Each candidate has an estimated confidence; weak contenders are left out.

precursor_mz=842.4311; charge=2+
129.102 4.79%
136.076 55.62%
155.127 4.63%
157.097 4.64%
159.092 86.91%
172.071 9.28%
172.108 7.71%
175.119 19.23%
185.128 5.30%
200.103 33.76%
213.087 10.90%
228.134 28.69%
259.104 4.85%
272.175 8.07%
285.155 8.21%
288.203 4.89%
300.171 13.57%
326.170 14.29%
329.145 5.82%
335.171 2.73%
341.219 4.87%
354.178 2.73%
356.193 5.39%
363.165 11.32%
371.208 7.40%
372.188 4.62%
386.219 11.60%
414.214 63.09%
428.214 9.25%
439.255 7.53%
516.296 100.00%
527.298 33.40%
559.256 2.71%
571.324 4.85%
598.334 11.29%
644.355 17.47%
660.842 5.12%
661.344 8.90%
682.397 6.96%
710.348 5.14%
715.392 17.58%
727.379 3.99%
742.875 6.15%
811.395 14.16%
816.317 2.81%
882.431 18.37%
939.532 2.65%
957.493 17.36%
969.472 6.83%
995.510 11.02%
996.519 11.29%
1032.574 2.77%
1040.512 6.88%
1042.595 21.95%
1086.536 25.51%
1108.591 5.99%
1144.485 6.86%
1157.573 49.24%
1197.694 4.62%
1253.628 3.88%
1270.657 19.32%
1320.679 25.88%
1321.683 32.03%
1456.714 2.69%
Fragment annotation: imm W at 159.092; internal QA-CO at 172.108; y1 at 175.119; internal LA at 185.128; internal QA at 200.103; b2 at 228.134; internal LW-CO at 272.175; y2 at 288.203; internal LW at 300.171; internal WLA at 371.208; a3 at 386.219; b3 at 414.214; internal LAEN at 428.214; y4 at 516.296; b4 at 527.298; b5 at 598.334; y5 at 644.355; y6 at 715.392; b6 at 727.379; y8 at 957.493; b8 at 969.472; b9 at 1040.512; y9 at 1086.536; y10 at 1157.573; y11-NH3 at 1253.628; y11 at 1270.657
Peptide: [Carbamyl]-ALWLAENQAQPMLR
Certainty: 90%
Mods: carbamylation on the N-terminus; Error: -5.1 ppm; Matched intensity: 63%; Cleavages seen: 10 of 13; Protein: Protein scribble homolog (SCRIB, Q14160); Location: 384-397; Species: Homo sapiens; Precursor neutral mass: 1682.848 Da

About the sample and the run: In terms of species, the sample is from Homo sapiens. Sample details: material: cells; strain: 143B.TK- and its rho0 derivative (mixed); method: SILAC labelling, Q Exactive; silac mix: rho0 cells versus parental 143B.TK- cells. enzyme=trypsin. Fragmentation was carried out by HCD.